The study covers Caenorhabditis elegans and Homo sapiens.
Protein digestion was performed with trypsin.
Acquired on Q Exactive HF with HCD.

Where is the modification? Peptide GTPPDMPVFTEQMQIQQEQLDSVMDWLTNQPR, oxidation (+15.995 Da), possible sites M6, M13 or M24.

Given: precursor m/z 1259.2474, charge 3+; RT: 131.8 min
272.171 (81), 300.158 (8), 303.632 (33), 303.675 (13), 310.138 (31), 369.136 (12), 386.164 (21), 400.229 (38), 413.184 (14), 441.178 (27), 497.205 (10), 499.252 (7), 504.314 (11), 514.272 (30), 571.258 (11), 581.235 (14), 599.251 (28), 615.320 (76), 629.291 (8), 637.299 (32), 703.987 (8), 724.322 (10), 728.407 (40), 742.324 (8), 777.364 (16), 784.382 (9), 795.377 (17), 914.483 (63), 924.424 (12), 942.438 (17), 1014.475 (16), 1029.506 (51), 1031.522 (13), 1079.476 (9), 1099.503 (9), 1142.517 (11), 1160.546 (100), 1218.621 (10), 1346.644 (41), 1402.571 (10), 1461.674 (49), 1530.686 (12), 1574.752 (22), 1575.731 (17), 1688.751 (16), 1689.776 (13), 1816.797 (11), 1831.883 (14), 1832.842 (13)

M13 is the site: GTPPDMPVFTEQM(+15.99)QIQQEQLDSVMDWLTNQPR. With the modification on M13 there is a fit to b6 at 599.251, b8 at 795.377 and b9 at 942.438; with it on M6 there is not. The assignment to M13 agrees with y9 at 1160.546, y11 at 1346.644 and y12 at 1461.674, while the assignment to M24 does not.

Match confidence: very high
Assigned peaks:
272.171  y2
400.229  y3
514.272  y4
615.320  y5
728.407  y6
914.483  y7
1029.506  y8
1160.546  y9
1346.644  y11
1461.674  y12
1574.752  y13
1831.883  y15
599.251  b6
795.377  b8
942.438  b9
1688.751  b15
1816.797  b16
581.235  b6-H2O
777.364  b8-H2O
924.424  b9-H2O
310.138  PPD internal
386.164  QQE internal
441.178  PPDM internal
499.252  IQQE internal
637.299  PPDMPV internal